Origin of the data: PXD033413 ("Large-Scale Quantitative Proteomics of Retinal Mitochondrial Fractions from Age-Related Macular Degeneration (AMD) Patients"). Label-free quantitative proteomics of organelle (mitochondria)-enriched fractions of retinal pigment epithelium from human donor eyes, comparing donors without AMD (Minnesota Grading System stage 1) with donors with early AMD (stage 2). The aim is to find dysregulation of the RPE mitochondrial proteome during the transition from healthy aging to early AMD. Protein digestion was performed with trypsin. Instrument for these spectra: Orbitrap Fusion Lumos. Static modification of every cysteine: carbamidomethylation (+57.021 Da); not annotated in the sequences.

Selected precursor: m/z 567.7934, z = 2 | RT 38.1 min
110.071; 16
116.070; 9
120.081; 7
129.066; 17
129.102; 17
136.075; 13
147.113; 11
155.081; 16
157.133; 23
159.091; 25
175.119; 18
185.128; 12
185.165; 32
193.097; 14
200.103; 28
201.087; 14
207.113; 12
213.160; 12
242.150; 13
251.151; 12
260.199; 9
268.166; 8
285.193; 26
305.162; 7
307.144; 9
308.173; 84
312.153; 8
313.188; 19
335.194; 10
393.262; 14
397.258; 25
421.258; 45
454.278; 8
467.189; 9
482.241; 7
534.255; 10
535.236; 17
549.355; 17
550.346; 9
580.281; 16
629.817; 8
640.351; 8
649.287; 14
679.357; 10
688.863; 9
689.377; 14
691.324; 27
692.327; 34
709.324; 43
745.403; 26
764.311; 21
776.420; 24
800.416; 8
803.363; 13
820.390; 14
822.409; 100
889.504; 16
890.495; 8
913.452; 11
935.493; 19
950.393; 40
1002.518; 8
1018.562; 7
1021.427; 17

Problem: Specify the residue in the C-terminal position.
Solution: Lysine [K].

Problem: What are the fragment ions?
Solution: 129.07 b2, 129.10 y1-H2O, 147.11 y1, 200.10 b3, 242.15 internal-GAI, 285.19 a4, 313.19 b4, 335.19 y3, 580.28 y5, 709.32 y6, 822.41 y7, 935.49 y8

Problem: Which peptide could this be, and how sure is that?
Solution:
1. AGAIIENMSTK (confidence 99%)

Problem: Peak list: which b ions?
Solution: b2, b3 and b4.